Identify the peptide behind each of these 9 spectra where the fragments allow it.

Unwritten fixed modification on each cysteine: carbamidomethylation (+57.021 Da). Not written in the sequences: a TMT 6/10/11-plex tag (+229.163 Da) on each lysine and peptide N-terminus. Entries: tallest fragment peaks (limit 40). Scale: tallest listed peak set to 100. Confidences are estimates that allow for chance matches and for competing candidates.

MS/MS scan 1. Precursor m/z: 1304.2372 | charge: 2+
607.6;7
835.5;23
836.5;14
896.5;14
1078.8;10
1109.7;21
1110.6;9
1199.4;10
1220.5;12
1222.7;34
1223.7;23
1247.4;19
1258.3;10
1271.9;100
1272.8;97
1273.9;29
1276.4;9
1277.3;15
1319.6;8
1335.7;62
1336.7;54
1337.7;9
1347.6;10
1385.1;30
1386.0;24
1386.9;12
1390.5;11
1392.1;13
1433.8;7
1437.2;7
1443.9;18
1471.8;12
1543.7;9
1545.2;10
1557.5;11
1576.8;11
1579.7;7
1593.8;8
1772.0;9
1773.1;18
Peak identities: 1271.9 = y9, 1385.1 = y10 +L, 1772.0 = y13 +CNI, 607.6 = b3 +DYV, 835.5 = b5 +LD, 1109.7 = b7 +CN, 1222.7 = b8 +I, 1335.7 = b9 +L, 836.5 = b5 isotope, 1110.6 = b7 isotope, 1223.7 = b8 isotope, 1272.8 = y9 isotope, 1336.7 = b9 isotope, 1386.0 = y10 isotope
Match: DYVLDCNILPPLLQLFSK picked at isotope +1
Conf.: medium

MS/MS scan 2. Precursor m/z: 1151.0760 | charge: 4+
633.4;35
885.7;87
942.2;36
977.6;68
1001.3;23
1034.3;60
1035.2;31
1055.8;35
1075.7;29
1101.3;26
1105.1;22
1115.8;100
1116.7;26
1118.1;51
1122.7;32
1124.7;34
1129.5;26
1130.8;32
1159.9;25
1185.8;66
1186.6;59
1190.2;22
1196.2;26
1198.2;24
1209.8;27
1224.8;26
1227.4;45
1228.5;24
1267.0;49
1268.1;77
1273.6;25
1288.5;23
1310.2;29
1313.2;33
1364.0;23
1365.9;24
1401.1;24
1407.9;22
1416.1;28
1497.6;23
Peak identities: 1122.7 = y8, 1209.8 = y9 +S, 1185.8 = y19++, 1267.0 = y20++ +Y, 1416.1 = y23++ +IAL, 1115.8 = b18++
Match: TQPENVDGNTWAQVIALYPTLVECITCSSSEVCSALK picked at isotope +2
Conf.: low

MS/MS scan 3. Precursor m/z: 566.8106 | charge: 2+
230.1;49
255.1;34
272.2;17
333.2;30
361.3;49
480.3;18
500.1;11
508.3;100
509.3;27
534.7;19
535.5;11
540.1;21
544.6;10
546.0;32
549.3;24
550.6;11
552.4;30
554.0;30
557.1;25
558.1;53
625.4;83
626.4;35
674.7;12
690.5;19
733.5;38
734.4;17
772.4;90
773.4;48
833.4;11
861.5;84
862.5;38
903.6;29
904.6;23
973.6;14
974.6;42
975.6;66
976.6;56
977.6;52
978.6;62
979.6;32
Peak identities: 272.2 = y2 +PR, 625.4 = y5 +PQQ, 772.4 = y6 +F, 361.3 = b1 +M, 508.3 = b2 +F, 733.5 = b4 +PQ, 861.5 = b5 +Q, 333.2 = a1, 480.3 = a2, 558.1 = prec-H2O++, 509.3 = b2 isotope, 626.4 = y5 isotope, 734.4 = b4 isotope, 773.4 = y6 isotope, 862.5 = b5 isotope
Match: MFPQQPR
Conf.: fairly high

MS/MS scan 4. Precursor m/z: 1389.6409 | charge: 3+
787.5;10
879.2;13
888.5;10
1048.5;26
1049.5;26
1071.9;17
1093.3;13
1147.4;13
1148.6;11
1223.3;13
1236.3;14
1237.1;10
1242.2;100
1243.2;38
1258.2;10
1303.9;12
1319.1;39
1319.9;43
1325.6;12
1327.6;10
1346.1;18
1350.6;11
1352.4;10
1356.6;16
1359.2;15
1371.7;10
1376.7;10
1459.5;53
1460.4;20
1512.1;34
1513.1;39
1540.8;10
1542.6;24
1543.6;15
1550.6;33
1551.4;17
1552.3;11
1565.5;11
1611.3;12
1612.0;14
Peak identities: 787.5 = y7, 888.5 = y8 +T, 1048.5 = y9 +C, 1147.4 = y10 +V, 1565.5 = y28++, 1376.7 = b11, 1459.5 = b25++, 1550.6 = b27-H2O++, 1148.6 = y10 isotope
Match: APDSTAYTQLVYLDDVEQSGSECGTTVCTPEDSALR picked at isotope +2
Conf.: low

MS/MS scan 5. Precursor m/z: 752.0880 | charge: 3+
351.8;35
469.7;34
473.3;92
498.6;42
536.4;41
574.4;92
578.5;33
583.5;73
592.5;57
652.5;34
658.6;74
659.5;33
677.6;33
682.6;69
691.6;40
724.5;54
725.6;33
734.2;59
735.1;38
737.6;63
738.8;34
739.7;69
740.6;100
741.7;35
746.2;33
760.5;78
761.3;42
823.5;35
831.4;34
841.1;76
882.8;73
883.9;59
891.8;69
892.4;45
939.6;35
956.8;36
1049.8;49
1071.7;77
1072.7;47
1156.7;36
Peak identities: 473.3 = y2 +PK, 574.4 = y3 +T, 760.5 = y5 +GE, 1071.7 = y8 +PTL, 536.4 = y8++, 956.8 = y16++, 823.5 = b5, 498.6 = b7++ +N[Deamidated]G, 592.5 = b9++ +ST, 691.6 = b11++ +PT, 841.1 = b14++ +LGE, 891.8 = b15++ +T, 746.2 = prec-H2O+++, 761.3 = y5 isotope, 1072.7 = y8 isotope
Match: IPVFHN[Deamidated]GSTPTLGETPK
Conf.: fairly high

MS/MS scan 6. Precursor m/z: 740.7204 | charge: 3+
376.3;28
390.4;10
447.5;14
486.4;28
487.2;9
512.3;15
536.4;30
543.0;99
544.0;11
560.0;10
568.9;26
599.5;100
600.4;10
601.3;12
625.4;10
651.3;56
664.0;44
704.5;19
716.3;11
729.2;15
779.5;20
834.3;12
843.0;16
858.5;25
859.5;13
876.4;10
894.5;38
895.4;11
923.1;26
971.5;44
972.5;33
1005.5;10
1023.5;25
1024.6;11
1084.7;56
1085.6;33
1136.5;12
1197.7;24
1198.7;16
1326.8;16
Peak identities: 376.3 = y1 +K, 536.4 = y2 +C, 651.3 = y3 +N[Deamidated], 779.5 = y4 +Q, 390.4 = y4++, 894.5 = y5 +D, 1023.5 = y6 +E, 512.3 = y6++, 1136.5 = y7 +L, 568.9 = y7++, 625.4 = y8++ +I, 601.3 = b3 +LEE, 858.5 = b5 +EQ, 971.5 = b6 +I, 486.4 = b6++, 1084.7 = b7 +I, 543.0 = b7++, 1197.7 = b8 +L, 599.5 = b8++, 1326.8 = b9 +E, 664.0 = b9++, 843.0 = b12++ +DQN[Deamidated], 923.1 = b13++ +C, 876.4 = y5-H2O, 1005.5 = y6-H2O, 560.0 = y7-H2O++, 859.5 = b5 isotope, 895.4 = y5 isotope, 972.5 = b6 isotope, 1024.6 = y6 isotope, 1085.6 = b7 isotope, 1198.7 = b8 isotope
Match: LEEEQIILEDQN[Deamidated]CK
Conf.: high

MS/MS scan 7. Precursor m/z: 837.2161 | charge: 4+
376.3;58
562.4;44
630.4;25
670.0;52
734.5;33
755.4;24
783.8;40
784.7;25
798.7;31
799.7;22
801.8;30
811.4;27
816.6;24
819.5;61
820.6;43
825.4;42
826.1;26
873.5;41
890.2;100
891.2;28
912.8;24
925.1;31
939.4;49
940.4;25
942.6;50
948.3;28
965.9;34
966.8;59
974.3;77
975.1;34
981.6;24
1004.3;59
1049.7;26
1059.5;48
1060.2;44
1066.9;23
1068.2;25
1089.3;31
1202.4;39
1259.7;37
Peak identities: 890.2 = y17++, 939.4 = y18++ +V, 1004.3 = y19++ +E, 1089.3 = y21++ +GI, 1202.4 = y23++ +PE, 942.6 = b9, 912.8 = b17++
Match: VAAGAQASGPEGIEVPCLLGISAEALVLVAPR picked at isotope +1
Conf.: low

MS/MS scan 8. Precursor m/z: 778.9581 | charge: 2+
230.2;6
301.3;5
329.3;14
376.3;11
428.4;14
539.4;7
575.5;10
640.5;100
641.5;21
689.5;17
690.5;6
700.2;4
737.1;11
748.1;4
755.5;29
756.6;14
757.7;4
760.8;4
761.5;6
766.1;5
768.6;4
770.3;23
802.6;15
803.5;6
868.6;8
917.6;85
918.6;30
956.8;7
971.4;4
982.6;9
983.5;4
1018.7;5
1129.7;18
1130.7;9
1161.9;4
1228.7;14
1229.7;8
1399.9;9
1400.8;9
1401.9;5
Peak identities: 376.3 = y1 +K, 539.4 = y2 +Y, 640.5 = y3 +T, 755.5 = y4 +N[Deamidated], 868.6 = y5 +L, 982.6 = y6 +N, 1129.7 = y7 +F, 1228.7 = y8 +V, 329.3 = b1 +V, 428.4 = b2 +V, 575.5 = b3 +F, 689.5 = b4 +N, 802.6 = b5 +L, 917.6 = b6 +N[Deamidated], 1018.7 = b7 +T, 301.3 = a1, 770.3 = prec-H2O++, 641.5 = y3 isotope, 690.5 = b4 isotope, 756.6 = y4 isotope, 803.5 = b5 isotope, 918.6 = b6 isotope, 983.5 = y6 isotope, 1130.7 = y7 isotope, 1229.7 = y8 isotope
Match: VVFNLN[Deamidated]TYK
Conf.: high

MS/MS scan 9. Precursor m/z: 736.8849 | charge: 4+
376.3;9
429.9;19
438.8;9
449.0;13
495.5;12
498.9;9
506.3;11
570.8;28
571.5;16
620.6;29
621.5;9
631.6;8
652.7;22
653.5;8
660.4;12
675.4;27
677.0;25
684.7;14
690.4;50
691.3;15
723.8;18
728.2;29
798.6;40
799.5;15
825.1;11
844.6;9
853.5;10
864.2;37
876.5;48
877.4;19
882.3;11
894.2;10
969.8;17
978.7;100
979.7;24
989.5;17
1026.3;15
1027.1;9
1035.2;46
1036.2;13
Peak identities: 376.3 = y1 +K, 449.0 = y3++ +YK, 506.3 = y4++ +D, 620.6 = y6++ +VE, 677.0 = y7++ +L, 798.6 = y9++ +QD, 864.2 = y10++ +M, 978.7 = y12++ +N[Deamidated]N, 1035.2 = y13++ +L, 690.4 = y13+++, 660.4 = b4, 876.5 = b6 +SE, 989.5 = b7 +L, 675.4 = b10++ +N[Deamidated]NM, 853.5 = b13++ +QDL, 844.6 = b13-H2O++, 877.4 = b6 isotope
Match: TSQNSELN[Deamidated]NMQDLVEDYKK
Conf.: low
Other possibilities: TSQNSELNN[Deamidated]MQDLVEDYKK, low

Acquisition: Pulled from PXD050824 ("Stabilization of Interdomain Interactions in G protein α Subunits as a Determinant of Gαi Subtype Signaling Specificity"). The sample under study is from Homo sapiens. Proximity-labeling proteomics compared the interaction partners of the closely related G protein subunits Gαi1 and Gαi2 to explain why Gαi1 engages targets such as PDZ-RhoGEF more strongly. Labeled proteins were digested on bead, multiplexed with TMT 11-plex and fractionated, so each run mixes all conditions. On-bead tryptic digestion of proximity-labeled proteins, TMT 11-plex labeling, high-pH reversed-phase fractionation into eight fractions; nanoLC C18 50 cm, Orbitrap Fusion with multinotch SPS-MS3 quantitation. Proteins were subjected to digestion with trypsin. Fragmentation: CID; instrument: Orbitrap Fusion. Fragments were measured at unit resolution, so match them within 0.5 m/z.